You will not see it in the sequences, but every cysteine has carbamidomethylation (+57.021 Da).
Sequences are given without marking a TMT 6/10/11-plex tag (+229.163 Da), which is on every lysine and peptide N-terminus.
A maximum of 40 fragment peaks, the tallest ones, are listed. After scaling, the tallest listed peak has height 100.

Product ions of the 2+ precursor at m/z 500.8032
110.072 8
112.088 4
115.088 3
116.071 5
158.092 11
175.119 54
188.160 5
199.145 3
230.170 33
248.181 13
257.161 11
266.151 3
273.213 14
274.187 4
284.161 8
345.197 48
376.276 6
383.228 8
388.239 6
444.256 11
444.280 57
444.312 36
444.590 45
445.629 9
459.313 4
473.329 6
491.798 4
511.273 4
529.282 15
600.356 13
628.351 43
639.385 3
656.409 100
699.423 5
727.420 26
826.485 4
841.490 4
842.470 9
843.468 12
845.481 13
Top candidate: DPSVVVR
Assignment confidence: very high, 99%
Other contenders: none
Molecular formula: C41[13C]4H78N11[15N]O13
Mass error: +0.3 ppm
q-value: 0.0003
Protein's organism: Rattus norvegicus
Order not shown by the fragments: P2-S3
Annotation: 656.409 -> y6 | 175.119 -> y1 | 345.197 -> b1 | 628.351 -> b4 | 230.170 -> intact tag | 727.420 -> b5 | 529.282 -> b3 | 600.356 -> a4 | 257.161 -> y2-NH3 | 158.092 -> y1-NH3 | 383.228 -> int. PSVV | 284.161 -> int. PSV | 699.423 -> a5 | 491.798 -> precursor-H2O++ | 274.187 -> y2 | 511.273 -> b3-H2O | 112.088 -> Imm-R-NH3 | 826.485 -> b6 | 266.151 -> int. PSV-H2O | 639.385 -> y6-NH3 | 199.145 -> int. VV

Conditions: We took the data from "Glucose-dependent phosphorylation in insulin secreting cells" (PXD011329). Organism(s): Rattus norvegicus. The study asks how glucose stimulation changes protein phosphorylation and kinase activity over time in insulin-secreting rat beta-cells. INS-1E cells were exposed to high glucose (16.7 mM) or kept at low glucose (2.5 mM) for 5, 30 and 60 min. Samples were TMT10plex-multiplexed, so each run holds several conditions, and both phospho-enriched and non-enriched fractions were analysed. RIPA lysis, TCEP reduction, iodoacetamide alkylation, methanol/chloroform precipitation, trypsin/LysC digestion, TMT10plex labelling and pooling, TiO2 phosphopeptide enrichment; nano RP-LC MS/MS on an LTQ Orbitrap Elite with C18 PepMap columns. Sample conditions: strain: INS-1E; material: cell lysate; medium: Krebs-Ringer bicarbonate HEPES buffer; multiplexed conditions: high glucose 16.7 mM and low glucose 2.5 mM at 5, 30 and 60 min. enzyme=trypsin. Data acquired on LTQ Orbitrap Elite.